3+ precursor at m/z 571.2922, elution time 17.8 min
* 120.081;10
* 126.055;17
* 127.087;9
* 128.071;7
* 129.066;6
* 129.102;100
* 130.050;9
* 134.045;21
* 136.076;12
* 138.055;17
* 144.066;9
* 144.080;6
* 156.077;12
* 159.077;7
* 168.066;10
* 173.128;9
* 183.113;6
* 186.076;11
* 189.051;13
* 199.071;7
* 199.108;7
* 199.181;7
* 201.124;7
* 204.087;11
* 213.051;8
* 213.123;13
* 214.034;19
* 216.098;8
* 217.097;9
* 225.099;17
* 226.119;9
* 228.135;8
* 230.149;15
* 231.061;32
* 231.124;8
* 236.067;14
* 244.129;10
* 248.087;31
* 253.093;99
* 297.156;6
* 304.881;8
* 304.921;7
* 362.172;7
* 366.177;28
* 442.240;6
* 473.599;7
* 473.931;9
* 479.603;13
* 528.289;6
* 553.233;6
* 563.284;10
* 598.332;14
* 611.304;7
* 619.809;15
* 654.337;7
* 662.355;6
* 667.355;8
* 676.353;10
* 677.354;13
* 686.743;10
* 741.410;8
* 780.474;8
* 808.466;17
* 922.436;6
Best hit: DHINKDAQTKSLIND
Estimated confidence: 99%
Precursor error: +0.6 ppm
Intensity explained: 30%
Bonds covered: 8 of 14
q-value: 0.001
Organism: Hermetia illucens
Observed mass: 1710.855 Da
Marked peaks:
* 120.081;10 [?]
* 126.055;17 [?]
* 127.087;9 [?]
* 128.071;7 [?]
* 129.066;6 [?]
* 129.102;100 [?]
* 130.050;9 [?]
* 134.045;21 [y1]
* 136.076;12 [?]
* 138.055;17 [?]
* 144.066;9 [?]
* 144.080;6 [?]
* 156.077;12 [?]
* 159.077;7 [?]
* 168.066;10 [?]
* 173.128;9 [?]
* 183.113;6 [?]
* 186.076;11 [?]
* 189.051;13 [?]
* 199.071;7 [?]
* 199.108;7 [?]
* 199.181;7 [?]
* 201.124;7 [?]
* 204.087;11 [?]
* 213.051;8 [?]
* 213.123;13 [?]
* 214.034;19 [?]
* 216.098;8 [?]
* 217.097;9 [?]
* 225.099;17 [a2]
* 226.119;9 [?]
* 228.135;8 [?]
* 230.149;15 [?]
* 231.061;32 [y2-NH3]
* 231.124;8 [?]
* 236.067;14 [?]
* 244.129;10 [?]
* 248.087;31 [y2]
* 253.093;99 [b2]
* 297.156;6 [?]
* 304.881;8 [?]
* 304.921;7 [?]
* 362.172;7 [b6²⁺]
* 366.177;28 [b3]
* 442.240;6 [?]
* 473.599;7 [?]
* 473.931;9 [?]
* 479.603;13 [?]
* 528.289;6 [?]
* 553.233;6 [?]
* 563.284;10 [?]
* 598.332;14 [?]
* 611.304;7 [?]
* 619.809;15 [b11²⁺]
* 654.337;7 [?]
* 662.355;6 [?]
* 667.355;8 [?]
* 676.353;10 [b12²⁺]
* 677.354;13 [?]
* 686.743;10 [?]
* 741.410;8 [?]
* 780.474;8 [?]
* 808.466;17 [?]
* 922.436;6 [b8]

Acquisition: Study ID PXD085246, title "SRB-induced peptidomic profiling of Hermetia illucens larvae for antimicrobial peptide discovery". The sample originates from Hermetia illucens. Conditions of this sample: material: whole larvae; time: fifth-instar larvae, 24 h after challenge; treatment: untreated control; extract: 8 M urea lysate, ultrafiltration filtrate (peptides). The peptides went into the measurement without being digested by a protease. Acquired on Q Exactive HF-X with HCD.